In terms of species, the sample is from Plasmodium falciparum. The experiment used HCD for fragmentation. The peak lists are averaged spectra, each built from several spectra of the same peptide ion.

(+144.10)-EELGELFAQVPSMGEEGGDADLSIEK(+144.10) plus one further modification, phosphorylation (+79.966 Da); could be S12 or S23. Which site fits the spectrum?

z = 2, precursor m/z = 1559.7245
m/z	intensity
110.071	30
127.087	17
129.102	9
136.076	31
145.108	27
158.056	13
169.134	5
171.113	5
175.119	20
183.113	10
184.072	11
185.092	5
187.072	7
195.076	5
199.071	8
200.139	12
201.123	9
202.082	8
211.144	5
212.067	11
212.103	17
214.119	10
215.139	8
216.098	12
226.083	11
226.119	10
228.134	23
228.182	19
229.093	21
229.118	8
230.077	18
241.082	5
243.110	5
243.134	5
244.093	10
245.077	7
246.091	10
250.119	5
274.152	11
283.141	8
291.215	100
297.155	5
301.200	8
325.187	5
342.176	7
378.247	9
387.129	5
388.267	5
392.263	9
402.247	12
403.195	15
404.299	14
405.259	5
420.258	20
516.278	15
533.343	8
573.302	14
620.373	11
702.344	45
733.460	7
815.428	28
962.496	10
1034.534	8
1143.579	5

Placement on S12 fits y4 at 620.373 and y5 at 733.460; placement on S23 does not. S12 is the modified position, so the peptide reads (+144.10)-EELGELFAQVPS(+79.97)MGEEGGDADLSIEK(+144.10).

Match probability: 0.99
Fragment matches: y1 = 291.215 | b5 = 702.344 | b6 = 815.428 | whole tag = 145.108 | y2 = 420.258 | int(GGD) = 230.077 | b3 = 516.278 | b2 = 403.195 | b4 = 573.302 | y2-H2O = 402.247 | y4 = 620.373 | int(EGG-H2O) = 226.083 | b1 = 274.152 | int(EGG) = 244.093 | b7 = 962.496 | y3 = 533.343 | y5 = 733.460 | b9-H2O = 1143.579 | int(QVP) = 325.187